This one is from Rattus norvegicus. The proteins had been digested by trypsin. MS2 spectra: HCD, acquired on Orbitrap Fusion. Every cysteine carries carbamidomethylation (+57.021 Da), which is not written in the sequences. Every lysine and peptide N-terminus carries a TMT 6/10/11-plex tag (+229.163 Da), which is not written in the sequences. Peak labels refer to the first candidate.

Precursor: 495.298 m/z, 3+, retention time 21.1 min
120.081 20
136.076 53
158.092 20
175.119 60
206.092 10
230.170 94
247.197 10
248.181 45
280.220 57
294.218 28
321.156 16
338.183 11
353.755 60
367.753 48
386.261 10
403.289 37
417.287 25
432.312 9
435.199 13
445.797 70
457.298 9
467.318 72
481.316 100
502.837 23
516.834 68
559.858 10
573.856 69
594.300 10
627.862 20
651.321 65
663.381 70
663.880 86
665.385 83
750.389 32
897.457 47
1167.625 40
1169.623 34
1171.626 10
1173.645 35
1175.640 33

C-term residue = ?
R = arginine.

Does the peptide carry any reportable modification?
The answer is no.

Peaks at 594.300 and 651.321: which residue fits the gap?
Observed 57.021, residue mass 57.021, matched to glycine (G).

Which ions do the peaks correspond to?
* 175.119 = y1
* 338.183 = y2
* 594.300 = y5
* 651.321 = y6
* 750.389 = y7
* 897.457 = y8
* 294.218 = b1^2+
* 367.753 = b2^2+
* 417.287 = b3^2+
* 445.797 = b4^2+
* 481.316 = b5^2+
* 516.834 = b6^2+
* 573.856 = b7^2+
* 158.092 = y1-NH3
* 321.156 = y2-NH3
* 435.199 = y3-NH3
* 120.081 = immonium F
* 136.076 = immonium Y
* 230.170 = intact tag

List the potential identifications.
KFVGAANYR, 0.99

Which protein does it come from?
Jouberin (Ahi1, Q6DTM3), residues 687 to 695; it is shared, with other genes numbering 1.

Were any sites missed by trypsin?
Missed after K1; count 1.

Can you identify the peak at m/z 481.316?
mz=481.316; ion=b5^2+; description=the first 5 residues (KFVGA), charge 2+

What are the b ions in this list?
b1, b2, b3, b4, b5, b6 and b7.